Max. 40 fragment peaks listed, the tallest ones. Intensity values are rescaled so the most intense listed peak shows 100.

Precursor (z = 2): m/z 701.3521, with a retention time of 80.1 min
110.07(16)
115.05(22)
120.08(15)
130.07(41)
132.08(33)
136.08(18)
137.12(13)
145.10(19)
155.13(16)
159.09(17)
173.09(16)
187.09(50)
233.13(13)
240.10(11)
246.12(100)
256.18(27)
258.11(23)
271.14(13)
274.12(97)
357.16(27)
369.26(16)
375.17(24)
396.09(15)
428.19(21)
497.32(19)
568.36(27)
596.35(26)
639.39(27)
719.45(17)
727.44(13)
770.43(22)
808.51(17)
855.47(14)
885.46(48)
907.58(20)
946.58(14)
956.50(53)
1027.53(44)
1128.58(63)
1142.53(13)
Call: SWTAADMAAQITK[Label:13C(6)15N(2)] (prob. 0.99)
Modifications: a heavy SILAC label on K13; Precursor mass error: +3.3 ppm; Matched intensity: 66%; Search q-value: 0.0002; Observed mass: 1400.690 Da; Residues whose order the peaks leave open: S1-W2
Ions assigned: 246.12: a2 | 274.12: b2 | 1128.58: y11 | 956.50: y9 | 885.46: y8 | 1027.53: y10 | 256.18: y2 | 568.36: y5 | 639.39: y6 | 357.16: b3-H2O | 375.17: b3 | 258.11: internal-AAD | 770.43: y7 | 428.19: b4-H2O | 145.10: internal-TA-CO | 497.32: y4 | 159.09: W immonium | 155.13: y1 | 369.26: y3 | 173.09: internal-TA | 271.14: internal-AAQ | 137.12: y1-H2O

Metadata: The sample is from Homo sapiens. The sample: strain: SNU-16; material: cells; health: stomach cancer; fraction: fraction 6. The digesting enzyme was trypsin. The mass spectrometer used was Q Exactive, with HCD as the fragmentation method.